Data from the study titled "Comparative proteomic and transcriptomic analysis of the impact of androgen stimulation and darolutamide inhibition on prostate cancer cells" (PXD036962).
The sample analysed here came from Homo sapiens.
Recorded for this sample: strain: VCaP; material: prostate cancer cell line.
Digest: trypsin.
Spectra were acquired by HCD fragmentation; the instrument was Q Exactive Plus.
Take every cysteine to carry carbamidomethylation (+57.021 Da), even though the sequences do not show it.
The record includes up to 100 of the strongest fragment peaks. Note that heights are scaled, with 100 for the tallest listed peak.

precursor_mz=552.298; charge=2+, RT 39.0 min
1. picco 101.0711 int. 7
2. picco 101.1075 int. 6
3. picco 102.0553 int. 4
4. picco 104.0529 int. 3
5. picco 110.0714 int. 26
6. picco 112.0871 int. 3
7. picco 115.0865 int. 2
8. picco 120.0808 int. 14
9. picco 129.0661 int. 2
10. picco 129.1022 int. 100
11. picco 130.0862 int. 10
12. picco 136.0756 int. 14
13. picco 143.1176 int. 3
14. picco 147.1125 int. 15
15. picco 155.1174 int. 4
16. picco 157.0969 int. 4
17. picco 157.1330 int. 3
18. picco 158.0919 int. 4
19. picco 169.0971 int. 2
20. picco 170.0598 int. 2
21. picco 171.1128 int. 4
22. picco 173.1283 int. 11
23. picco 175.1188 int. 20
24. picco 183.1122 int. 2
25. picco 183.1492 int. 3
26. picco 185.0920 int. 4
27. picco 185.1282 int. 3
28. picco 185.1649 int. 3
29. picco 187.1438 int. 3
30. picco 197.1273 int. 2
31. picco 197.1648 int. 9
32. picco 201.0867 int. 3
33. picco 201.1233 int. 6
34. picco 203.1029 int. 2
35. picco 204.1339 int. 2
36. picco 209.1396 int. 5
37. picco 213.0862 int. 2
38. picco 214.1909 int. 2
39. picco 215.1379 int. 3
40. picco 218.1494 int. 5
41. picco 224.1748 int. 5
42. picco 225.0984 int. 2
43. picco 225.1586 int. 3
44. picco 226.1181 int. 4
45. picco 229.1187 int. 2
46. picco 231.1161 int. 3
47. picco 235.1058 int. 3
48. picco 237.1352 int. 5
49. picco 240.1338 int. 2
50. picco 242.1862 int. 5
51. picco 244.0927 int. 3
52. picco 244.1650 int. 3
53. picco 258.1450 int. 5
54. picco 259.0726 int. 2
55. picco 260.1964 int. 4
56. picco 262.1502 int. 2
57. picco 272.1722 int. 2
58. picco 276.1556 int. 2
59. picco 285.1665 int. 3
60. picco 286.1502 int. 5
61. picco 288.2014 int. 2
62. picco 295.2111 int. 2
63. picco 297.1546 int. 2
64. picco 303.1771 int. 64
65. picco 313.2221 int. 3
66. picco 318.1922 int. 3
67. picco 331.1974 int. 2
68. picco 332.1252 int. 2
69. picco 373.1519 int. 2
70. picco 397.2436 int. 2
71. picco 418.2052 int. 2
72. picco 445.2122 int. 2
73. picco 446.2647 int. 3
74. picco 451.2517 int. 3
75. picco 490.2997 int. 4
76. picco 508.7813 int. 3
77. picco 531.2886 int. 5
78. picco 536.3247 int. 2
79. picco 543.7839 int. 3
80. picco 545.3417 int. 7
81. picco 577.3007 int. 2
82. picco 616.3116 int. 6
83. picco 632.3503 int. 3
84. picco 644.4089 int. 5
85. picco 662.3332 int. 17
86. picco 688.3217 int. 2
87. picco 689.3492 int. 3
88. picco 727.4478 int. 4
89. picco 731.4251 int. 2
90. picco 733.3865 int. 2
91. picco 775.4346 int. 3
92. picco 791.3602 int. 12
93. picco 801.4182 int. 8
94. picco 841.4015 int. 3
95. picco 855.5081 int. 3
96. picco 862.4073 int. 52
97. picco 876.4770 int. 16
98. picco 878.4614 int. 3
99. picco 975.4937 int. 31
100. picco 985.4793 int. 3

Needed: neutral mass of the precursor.
The calculation (m/z − 1.00728) × 2 returns 1102.581 Da.

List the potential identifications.
1. KLAEMLDQR 99%

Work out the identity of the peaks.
{"101.07": "imm Q", "101.11": "a(1)", "102.06": "imm E", "104.05": "imm M", "112.09": "imm R-NH3", "158.09": "y(1)-NH3", "175.12": "y(1)", "214.19": "a(2)", "224.17": "b(2)-H2O", "225.16": "b(2)-NH3", "242.19": "b(2)", "285.17": "y(2)-H2O", "286.15": "y(2)-NH3", "295.21": "b(3)-H2O", "303.18": "y(2)", "313.22": "b(3)", "332.13": "internal-AEM", "418.21": "y(3)", "445.21": "internal-LAEM", "531.29": "y(4)", "543.78": "precursor-NH3 2+", "662.33": "y(5)", "801.42": "b(7)", "862.41": "y(7)", "975.49": "y(8)"}